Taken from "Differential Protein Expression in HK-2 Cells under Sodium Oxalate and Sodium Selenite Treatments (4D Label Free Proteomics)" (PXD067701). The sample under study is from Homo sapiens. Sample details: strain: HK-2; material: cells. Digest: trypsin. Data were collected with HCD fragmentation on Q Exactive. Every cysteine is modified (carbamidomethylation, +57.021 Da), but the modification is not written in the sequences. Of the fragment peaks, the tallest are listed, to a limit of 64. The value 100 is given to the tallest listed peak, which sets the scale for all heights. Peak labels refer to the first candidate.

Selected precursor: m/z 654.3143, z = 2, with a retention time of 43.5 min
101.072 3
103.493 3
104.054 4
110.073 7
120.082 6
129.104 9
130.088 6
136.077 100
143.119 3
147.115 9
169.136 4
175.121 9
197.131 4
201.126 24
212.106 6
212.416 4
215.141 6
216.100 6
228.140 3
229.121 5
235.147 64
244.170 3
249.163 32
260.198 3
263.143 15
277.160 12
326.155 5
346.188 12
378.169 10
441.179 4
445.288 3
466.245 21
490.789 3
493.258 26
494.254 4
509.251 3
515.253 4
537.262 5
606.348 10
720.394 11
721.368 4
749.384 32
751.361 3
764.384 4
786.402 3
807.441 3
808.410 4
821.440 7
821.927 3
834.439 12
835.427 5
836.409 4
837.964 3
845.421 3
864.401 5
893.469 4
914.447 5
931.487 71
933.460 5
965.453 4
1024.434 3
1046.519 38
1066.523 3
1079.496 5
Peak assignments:
ion	m/z
y1	175.121
y4	466.245
y6	749.384
y7	864.401
y8	965.453
y9	1079.496
b2	229.121
a2	201.126
Y immonium	136.077
Leading candidate: DINTDPWAGYR
Reliability: 80%
Not ruled out: none
Neutral mass: 1306.614 Da